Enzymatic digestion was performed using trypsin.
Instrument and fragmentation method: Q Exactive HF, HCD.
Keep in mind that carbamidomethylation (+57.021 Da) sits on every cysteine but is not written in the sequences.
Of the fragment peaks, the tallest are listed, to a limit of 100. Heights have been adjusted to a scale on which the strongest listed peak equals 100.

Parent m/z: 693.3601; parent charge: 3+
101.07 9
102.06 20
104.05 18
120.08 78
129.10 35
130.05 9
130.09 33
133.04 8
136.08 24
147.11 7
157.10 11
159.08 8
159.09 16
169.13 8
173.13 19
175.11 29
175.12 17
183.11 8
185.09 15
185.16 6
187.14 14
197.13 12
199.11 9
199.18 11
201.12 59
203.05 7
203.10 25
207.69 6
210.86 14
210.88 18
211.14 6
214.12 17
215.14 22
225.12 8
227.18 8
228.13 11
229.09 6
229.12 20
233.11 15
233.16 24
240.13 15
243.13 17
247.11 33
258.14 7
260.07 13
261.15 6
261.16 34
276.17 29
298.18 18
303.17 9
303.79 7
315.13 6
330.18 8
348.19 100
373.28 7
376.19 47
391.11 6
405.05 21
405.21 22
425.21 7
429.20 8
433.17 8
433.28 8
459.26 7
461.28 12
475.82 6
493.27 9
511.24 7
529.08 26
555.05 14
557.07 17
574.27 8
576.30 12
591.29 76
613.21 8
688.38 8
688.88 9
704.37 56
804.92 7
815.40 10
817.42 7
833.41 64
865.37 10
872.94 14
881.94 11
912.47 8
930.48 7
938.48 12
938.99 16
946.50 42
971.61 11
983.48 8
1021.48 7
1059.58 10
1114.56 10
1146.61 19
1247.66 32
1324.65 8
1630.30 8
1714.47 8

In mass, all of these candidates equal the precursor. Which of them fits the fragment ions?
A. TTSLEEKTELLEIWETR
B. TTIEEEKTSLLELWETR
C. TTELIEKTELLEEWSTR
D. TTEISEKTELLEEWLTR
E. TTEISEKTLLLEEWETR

Choose B, TTIEEEKTSLLELWETR. b and y ions matched in the spectrum: 10 for A, 16 for B, 5 for C, 9 for D and 7 for E.

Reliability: 99%
Peak identities: 591.29 y4 | 833.41 y6 | 704.37 y5 | 946.50 y7 | 1247.66 y10 | 276.17 y2 | 175.11 a2 | 203.10 b2 | 405.21 y3 | 102.06 E immonium | 1146.61 y9 | 298.18 b3-H2O | 175.12 y1 | 938.99 y15^2+ isotope | 159.09 W immonium | 185.09 b2-H2O | 872.94 y14-H2O^2+ | 938.48 y15^2+ | 881.94 y14^2+ | 1114.56 b10-H2O | 1059.58 y8 | 815.40 y6-H2O | 688.88 y11^2+ isotope | 688.38 y11^2+ | 574.27 b5 | 817.42 y13^2+